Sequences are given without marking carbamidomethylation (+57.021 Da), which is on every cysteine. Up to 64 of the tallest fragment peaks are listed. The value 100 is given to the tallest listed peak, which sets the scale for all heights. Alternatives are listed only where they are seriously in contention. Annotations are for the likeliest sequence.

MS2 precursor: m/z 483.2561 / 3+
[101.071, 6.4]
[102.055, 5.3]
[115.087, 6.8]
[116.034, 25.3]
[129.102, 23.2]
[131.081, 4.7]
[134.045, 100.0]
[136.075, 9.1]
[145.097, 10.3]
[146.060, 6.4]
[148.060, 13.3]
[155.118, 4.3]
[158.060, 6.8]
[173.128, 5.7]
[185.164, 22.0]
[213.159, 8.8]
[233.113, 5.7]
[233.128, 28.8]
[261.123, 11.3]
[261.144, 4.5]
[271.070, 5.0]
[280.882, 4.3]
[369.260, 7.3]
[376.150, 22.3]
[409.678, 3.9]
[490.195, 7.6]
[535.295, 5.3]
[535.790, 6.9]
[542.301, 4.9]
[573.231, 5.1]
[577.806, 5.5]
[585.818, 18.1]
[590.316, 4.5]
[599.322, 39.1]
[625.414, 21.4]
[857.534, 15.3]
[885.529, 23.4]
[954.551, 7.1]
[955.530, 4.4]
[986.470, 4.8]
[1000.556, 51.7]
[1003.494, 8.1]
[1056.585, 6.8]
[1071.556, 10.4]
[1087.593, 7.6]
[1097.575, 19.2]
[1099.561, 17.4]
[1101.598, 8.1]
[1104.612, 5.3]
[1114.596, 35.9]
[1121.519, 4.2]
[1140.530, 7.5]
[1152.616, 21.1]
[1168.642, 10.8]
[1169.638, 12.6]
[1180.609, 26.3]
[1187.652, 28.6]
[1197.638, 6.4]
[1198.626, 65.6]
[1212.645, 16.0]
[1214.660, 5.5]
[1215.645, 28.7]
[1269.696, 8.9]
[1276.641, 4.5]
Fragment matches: y1+ +D (134.05), y2+ +V (233.11), b2+ +VI (213.16), b3+ +R (369.26), b5+ +KQ (625.41), b7+ +PY (885.53), b8+ +D (1000.56), b9+ +N (1114.60), b10+ +T (1215.65), y1-H2O+ (116.03), b9-NH3+ (1097.58), b10-H2O+ (1197.64), b10-NH3+ (1198.63), b10-H2O++ (599.32), a2+ (185.16), a7+ (857.53), a10+ (1187.65), int PY-CO (233.13), int PY (261.12), int PYD (376.15), int PYDN (490.20), immonium Q (101.07), immonium Y (136.08)
Candidate: VIRKQPYDNTVD, almost certain
Chemical formula: C63H102N18O21; Error: -0.2 ppm; Intensity explained: 63%; Backbone bonds with an ion: 8 of 11; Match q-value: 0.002; Source protein: Serine/threonine-protein kinase Sgk3 (SGK3, Q96BR1); Position in protein: 332-343; Protein's organism: Homo sapiens; Peptide ends: one end was not made by the enzyme; Stretches of unproven order: V1-I2, K4-Q5, P6-Y7

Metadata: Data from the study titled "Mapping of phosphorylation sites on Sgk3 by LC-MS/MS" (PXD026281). Material from Homo sapiens was analysed. Affinity- and ion-exchange-purified Sgk3 was reduced, alkylated with iodoacetamide, digested with GluC in urea/ammonium bicarbonate, and desalted on C18 stagetips. Nano-LC on a C18 column with a 60 min gradient, then data-dependent HCD on a Q Exactive HF or HF-X. The sample: strain: HEK 293T cells (expression host); material: purified recombinant Sgk3 protein; extract: GluC digest. Digestion: Glu-C. Where isotope peaks gave a fragment's charge, it was converted to its singly charged m/z.